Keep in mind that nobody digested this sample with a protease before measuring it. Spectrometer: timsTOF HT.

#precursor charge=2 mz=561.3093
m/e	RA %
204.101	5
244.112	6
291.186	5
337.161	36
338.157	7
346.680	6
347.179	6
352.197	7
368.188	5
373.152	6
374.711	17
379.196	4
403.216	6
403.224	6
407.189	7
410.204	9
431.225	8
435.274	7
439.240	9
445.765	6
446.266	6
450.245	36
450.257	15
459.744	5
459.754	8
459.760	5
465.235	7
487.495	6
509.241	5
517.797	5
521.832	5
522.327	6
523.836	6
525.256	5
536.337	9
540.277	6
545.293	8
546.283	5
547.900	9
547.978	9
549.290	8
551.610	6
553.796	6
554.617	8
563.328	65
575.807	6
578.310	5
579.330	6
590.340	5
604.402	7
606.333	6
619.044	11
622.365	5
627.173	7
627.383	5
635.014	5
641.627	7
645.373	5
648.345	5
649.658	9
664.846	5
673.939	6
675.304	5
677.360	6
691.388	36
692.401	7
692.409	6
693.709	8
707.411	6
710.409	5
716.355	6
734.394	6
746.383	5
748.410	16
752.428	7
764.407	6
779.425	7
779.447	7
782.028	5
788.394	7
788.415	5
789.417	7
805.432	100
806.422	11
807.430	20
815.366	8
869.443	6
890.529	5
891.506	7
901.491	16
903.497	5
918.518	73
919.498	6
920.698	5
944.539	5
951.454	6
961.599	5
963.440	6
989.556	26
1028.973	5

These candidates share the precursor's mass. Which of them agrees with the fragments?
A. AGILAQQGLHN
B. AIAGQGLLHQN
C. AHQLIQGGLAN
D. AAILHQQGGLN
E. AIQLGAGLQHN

C
b and y ions that find a matching peak: 1 for A, 1 for B, 13 for C, 1 for D and 1 for E.

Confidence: confident, 99%
Peak labels: b8 (805.43); b9 (918.52); b5 (563.33); b6 (691.39); b3 (337.16); b4 (450.25); b10 (989.56); b7++ (374.71); b9-NH3 (901.49); b7 (748.41); y5 (431.23); b8++ (403.22); b8-NH3 (788.42); b9++ (459.76); y2 (204.10)